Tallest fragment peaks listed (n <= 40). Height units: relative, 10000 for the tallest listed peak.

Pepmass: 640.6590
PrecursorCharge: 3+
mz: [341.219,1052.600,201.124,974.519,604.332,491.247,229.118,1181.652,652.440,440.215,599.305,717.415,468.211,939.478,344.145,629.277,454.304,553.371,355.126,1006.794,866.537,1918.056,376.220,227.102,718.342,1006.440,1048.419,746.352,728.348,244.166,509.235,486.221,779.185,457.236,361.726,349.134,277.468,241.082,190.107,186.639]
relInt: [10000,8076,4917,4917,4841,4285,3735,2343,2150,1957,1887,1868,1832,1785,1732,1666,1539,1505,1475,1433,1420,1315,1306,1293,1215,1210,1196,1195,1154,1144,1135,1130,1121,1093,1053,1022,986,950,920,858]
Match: EENILM(ox)SIEQLLN(deam)GATK [99%]
Mods: oxidation on M6 and deamidation on N13 | Formula: C81H138N20O31S | Intensity explained: 40% | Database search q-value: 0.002 | From protein: Nucleoporin NIC96 (NIC96, P34077) | Species: Saccharomyces cerevisiae | Stretches of unproven order: E1-I4, M6-I8, E9-Q10, G14-K17
Assignments:
- 241.082: b2-H2O
- 341.219: internal-NIL
- 355.126: b3-H2O
- 376.220: y4
- 468.211: b4-H2O
- 486.221: b4
- 491.247: y5
- 599.305: b5
- 604.332: y6
- 717.415: y7
- 974.519: y9

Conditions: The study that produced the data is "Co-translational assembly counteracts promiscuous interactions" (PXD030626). Species: Saccharomyces cerevisiae. The sample: material: affinity pull-down eluate. Proteins were subjected to digestion with trypsin. The peptides were measured on Orbitrap Fusion Lumos. Processing: isotope clusters collapsed and converted to charge 1; other peaks left as measured.